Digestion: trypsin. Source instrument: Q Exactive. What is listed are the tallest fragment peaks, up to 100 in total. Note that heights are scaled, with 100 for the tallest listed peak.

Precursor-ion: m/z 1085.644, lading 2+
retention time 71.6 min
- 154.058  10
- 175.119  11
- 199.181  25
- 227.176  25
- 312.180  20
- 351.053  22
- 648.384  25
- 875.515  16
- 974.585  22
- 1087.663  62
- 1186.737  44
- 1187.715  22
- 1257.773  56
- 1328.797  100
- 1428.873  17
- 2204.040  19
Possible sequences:
  IILSDSNVAAVLVNIFGGIVR [good, 90%]
PTMs: none
Explained intensity: 78%
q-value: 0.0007
Observed mass: 2169.273 Da
Residues whose order the peaks leave open: L3-V8, N14-I15, F16-V20
Assigned peaks: 1328.797: y13 | 1087.663: y10 | 1257.773: y12 | 1186.737: y11 | 199.181: a2 | 648.384: y6 | 227.176: b2 | 974.585: y9 | 875.515: y8 | 175.119: y1